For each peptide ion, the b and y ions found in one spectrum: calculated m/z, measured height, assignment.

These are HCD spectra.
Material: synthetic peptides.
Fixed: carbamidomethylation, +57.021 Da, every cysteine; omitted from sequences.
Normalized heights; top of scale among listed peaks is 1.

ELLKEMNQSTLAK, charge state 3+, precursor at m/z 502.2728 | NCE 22
BEGIN PEAKS
147.113   0.30 [y1]
218.150   0.13 [y2]
243.134   0.22 [b2]
260.160   0.08 [y5^2+]
324.190   0.09 [y6^2+]
331.234   0.11 [y3]
381.211   0.12 [y7^2+]
432.282   0.43 [y4]
519.314   0.96 [y5]
575.300   0.64 [y10^2+]
631.842   1.00 [y11^2+]
647.372   0.35 [y6]
761.415   0.29 [y7]
END PEAKS

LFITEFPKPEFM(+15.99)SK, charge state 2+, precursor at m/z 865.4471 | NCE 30
BEGIN PEAKS
147.113   0.09 [y1]
234.145   0.16 [y2]
261.160   1.00 [b2]
374.244   0.14 [b3]
381.180   0.08 [y3]
475.292   0.13 [b4]
490.250   0.02 [y8^2+]
528.249   0.10 [y4]
563.784   0.10 [y9^2+]
604.334   0.16 [b5]
628.305   0.05 [y10^2+]
678.829   0.27 [y11^2+]
735.371   0.32 [y12^2+]
751.403   0.09 [b6]
754.344   0.49 [y6]
808.905   0.15 [y13^2+]
882.439   0.06 [y7]
979.492   0.90 [y8]
1126.560   0.37 [y9]
1202.646   0.06 [b10]
1255.603   0.15 [y10]
1349.714   0.02 [b11]
1356.650   0.32 [y11]
1469.734   0.11 [y12]
END PEAKS

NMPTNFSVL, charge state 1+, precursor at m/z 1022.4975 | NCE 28
BEGIN PEAKS
246.091   0.08 [b2]
343.143   0.08 [b3]
444.191   0.06 [b4]
558.234   0.06 [b5]
705.302   0.40 [b6]
777.414   1.00 [y7]
792.334   0.12 [b7]
891.403   0.18 [b8]
908.455   0.08 [y8]
END PEAKS